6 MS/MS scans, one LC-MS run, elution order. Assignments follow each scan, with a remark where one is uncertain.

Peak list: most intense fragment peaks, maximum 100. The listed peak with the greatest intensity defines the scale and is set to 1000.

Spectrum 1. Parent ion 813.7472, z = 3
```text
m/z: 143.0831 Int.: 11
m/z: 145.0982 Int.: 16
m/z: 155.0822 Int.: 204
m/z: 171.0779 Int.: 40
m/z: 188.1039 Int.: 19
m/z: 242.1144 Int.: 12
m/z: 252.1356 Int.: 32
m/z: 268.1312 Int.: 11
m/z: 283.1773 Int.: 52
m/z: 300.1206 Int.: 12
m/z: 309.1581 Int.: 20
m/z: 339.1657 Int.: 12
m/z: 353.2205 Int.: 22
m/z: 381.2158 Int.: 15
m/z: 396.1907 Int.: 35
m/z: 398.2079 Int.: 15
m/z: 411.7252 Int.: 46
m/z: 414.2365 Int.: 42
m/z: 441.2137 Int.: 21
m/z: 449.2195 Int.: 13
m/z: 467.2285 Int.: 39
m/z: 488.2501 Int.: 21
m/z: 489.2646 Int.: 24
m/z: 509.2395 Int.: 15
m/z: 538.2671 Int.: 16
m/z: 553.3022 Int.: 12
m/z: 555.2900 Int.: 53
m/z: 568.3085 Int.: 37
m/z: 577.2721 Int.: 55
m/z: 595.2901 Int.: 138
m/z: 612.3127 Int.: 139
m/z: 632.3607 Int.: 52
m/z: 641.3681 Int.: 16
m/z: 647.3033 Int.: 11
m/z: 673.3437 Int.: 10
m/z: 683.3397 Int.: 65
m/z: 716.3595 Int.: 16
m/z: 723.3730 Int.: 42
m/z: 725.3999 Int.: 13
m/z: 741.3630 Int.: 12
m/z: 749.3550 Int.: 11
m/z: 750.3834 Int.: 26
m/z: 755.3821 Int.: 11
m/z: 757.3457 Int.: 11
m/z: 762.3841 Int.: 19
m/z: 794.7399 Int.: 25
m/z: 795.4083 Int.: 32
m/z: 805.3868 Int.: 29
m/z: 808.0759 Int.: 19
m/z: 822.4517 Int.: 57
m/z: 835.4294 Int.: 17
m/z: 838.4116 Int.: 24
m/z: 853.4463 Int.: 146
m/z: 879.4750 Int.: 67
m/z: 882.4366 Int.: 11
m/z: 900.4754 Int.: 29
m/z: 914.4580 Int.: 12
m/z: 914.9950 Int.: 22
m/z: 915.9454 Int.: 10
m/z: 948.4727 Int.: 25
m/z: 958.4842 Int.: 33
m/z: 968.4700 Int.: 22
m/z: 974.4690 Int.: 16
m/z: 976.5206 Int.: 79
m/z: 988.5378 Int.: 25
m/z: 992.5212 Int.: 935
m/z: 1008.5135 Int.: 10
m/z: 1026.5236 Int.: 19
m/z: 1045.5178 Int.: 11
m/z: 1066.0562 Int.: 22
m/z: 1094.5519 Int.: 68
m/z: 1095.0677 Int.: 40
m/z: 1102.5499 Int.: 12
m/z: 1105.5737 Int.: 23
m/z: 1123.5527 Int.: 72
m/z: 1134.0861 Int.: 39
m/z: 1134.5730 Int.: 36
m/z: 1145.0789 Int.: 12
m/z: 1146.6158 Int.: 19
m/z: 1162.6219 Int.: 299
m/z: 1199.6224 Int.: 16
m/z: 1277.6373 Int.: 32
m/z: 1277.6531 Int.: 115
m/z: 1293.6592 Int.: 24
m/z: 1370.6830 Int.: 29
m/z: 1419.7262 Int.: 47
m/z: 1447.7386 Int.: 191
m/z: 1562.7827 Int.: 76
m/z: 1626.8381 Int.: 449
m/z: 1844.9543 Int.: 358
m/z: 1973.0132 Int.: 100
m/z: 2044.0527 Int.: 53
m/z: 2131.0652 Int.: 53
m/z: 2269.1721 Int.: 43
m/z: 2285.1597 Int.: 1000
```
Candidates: unidentified

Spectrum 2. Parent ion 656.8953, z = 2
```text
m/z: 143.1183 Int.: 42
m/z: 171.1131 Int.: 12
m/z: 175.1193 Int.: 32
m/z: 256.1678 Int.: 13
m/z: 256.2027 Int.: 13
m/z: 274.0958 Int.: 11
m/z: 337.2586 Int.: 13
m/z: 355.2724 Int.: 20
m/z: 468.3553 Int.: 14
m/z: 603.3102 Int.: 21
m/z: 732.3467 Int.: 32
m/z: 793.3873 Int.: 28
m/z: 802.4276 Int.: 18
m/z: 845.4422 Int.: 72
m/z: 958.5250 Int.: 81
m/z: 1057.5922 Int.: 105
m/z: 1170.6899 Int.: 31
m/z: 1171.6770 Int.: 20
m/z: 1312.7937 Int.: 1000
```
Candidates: not identified

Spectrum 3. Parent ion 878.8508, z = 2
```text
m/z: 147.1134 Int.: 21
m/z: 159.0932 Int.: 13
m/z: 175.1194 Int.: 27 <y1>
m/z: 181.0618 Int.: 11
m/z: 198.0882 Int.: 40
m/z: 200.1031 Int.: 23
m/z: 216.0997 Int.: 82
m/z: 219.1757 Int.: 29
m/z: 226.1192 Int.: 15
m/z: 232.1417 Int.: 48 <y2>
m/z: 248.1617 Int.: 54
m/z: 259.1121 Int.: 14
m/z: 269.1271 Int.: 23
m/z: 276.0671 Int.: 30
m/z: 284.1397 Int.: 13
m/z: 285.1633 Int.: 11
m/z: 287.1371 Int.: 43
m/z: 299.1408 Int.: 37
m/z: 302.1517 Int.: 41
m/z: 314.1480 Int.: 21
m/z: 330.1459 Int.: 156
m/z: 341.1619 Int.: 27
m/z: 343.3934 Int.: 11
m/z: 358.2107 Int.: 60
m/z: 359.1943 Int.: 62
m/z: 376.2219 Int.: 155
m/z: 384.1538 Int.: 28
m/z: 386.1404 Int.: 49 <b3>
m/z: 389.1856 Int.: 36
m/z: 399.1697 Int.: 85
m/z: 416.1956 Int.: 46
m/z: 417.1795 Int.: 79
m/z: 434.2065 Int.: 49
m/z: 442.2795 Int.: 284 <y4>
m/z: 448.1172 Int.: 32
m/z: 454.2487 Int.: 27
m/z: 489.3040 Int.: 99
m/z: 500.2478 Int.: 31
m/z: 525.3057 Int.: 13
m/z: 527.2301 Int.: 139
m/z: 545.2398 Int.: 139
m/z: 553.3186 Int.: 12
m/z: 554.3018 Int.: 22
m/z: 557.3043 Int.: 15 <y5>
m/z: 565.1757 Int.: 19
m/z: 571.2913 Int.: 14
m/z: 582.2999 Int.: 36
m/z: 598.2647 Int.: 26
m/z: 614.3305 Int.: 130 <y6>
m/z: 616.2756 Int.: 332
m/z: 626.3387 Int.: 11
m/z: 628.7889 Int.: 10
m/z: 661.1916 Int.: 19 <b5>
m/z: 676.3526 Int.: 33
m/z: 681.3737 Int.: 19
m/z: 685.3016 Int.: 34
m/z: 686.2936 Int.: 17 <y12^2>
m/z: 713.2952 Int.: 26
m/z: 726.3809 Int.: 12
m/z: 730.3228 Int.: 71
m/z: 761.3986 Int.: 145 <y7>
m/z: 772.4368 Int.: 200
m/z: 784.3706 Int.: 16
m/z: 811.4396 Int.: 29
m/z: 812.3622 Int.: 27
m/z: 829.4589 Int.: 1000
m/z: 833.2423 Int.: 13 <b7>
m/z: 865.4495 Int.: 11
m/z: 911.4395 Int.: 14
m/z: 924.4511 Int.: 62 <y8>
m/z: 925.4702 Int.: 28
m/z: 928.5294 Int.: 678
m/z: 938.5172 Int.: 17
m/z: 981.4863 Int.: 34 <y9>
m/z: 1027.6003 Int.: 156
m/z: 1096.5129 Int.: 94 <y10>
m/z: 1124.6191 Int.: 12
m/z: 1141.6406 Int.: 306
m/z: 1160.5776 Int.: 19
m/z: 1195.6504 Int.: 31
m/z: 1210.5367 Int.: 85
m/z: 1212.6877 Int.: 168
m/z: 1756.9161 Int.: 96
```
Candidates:
  C[+39.9949]ELC[+57.0215]DDGYFGDPLGR [40%]
  something unlisted [60%]

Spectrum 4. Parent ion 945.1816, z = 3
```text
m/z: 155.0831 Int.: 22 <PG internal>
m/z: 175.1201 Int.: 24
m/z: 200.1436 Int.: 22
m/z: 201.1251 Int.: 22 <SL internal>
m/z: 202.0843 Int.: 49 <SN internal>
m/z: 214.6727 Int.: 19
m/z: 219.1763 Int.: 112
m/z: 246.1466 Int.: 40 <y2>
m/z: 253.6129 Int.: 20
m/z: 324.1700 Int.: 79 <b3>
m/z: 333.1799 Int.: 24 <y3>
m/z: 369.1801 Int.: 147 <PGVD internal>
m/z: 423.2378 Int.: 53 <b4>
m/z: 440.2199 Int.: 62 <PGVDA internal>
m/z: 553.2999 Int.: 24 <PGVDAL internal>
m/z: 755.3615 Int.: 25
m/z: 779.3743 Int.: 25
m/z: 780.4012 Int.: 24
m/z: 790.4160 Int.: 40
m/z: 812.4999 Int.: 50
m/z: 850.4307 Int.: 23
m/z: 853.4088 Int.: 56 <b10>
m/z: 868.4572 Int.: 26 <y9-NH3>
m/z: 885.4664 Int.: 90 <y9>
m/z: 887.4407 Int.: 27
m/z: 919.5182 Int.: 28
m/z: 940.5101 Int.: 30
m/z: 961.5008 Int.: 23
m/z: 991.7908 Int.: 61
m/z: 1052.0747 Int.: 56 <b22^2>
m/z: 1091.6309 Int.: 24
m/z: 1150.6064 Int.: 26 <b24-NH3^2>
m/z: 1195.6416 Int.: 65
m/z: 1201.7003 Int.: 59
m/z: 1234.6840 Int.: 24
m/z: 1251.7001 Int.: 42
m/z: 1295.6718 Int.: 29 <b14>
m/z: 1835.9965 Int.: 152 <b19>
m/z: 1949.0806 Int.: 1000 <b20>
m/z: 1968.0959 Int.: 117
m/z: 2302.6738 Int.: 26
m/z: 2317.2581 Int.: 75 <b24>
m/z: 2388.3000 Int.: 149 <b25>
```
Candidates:
  VSHVSTGGGASLELLEGK[+14.0157]VLPGVDALSNI [30%]
  VSHVSTGGGASLELLE[+14.0157]GKVLPGVDALSNI [5%]
  something unlisted [65%]
The peaks do not settle the modification site.

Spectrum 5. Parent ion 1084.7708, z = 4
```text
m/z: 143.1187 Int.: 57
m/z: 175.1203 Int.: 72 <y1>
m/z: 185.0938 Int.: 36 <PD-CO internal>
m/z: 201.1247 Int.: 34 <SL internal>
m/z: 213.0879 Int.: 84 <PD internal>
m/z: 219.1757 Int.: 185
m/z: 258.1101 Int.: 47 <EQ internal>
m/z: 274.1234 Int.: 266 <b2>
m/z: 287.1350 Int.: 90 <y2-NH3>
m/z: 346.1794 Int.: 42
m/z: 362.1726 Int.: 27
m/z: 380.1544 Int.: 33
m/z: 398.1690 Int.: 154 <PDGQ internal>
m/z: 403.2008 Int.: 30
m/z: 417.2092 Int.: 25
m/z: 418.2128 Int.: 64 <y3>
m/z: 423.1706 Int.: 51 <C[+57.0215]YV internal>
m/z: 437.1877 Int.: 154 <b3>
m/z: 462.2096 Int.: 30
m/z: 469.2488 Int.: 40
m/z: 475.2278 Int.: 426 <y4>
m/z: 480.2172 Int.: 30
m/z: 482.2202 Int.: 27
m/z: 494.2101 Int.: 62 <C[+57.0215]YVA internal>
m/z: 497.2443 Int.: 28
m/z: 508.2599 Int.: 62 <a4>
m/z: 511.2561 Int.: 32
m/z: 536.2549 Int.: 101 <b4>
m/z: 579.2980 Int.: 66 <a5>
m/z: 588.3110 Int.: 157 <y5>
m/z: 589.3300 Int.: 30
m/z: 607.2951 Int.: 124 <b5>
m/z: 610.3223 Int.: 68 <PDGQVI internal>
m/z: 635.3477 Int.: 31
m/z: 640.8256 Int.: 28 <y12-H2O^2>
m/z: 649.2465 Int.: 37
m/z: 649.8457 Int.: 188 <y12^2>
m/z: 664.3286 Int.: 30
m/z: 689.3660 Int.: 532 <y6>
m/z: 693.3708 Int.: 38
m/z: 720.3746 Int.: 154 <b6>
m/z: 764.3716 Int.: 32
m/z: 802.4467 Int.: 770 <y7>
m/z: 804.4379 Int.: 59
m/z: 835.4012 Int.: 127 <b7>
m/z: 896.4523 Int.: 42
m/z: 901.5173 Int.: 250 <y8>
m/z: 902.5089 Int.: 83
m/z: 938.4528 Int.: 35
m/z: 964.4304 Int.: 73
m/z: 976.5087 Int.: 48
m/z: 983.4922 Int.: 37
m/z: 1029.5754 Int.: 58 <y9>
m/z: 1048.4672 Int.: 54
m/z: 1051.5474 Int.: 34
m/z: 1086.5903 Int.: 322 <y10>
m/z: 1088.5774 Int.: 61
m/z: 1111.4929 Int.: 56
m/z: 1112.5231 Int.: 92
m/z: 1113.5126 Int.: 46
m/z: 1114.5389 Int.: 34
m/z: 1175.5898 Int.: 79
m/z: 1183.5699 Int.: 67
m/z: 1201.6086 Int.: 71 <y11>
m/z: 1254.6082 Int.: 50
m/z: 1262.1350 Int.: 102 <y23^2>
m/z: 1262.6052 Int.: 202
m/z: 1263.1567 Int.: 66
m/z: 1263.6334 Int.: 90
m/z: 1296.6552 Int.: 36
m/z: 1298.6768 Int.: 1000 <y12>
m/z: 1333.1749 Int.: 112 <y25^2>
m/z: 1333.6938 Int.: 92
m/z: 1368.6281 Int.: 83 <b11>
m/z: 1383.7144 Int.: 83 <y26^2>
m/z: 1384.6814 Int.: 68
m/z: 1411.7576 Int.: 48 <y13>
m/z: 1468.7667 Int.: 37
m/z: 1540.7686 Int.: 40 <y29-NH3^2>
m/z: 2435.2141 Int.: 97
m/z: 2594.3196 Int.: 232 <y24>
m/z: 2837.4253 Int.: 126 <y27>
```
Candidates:
  LC[+57.0215]YVALDFEQEMATAASSSSLEK[+14.0157]SYELPDGQVITIGNER [60%]
  LC[+57.0215]YVALDFEQEMATAASSSSLE[+14.0157]KSYELPDGQVITIGNER [15%]
  LC[+57.0215]YVALDFEQEMATAASSSSLEKSYE[+14.0157]LPDGQVITIGNER [15%]
  something unlisted [10%]
The peaks do not settle the modification site.

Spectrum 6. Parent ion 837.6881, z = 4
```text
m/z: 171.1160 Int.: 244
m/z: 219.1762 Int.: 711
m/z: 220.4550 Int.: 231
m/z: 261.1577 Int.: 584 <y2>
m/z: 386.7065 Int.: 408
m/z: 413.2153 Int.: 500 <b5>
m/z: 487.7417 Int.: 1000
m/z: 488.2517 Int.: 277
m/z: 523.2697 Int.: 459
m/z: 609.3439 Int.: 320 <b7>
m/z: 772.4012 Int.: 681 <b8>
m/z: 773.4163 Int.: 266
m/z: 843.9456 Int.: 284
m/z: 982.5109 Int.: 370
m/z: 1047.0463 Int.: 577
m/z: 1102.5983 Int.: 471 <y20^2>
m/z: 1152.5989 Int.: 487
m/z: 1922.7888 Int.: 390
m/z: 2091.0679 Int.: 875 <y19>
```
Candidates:
  [+57.0215]-VGAGAPVYMAAVLEYLTAEILELAGNAARDNK [30%]
  something unlisted [70%]

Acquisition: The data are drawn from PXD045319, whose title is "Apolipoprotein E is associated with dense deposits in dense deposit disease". Taxonomy: Homo sapiens. Conditions of this sample: material: laser-microdissected glomeruli (FFPE kidney biopsy); clinical group: dense deposit disease. Enzyme used for proteolysis: trypsin.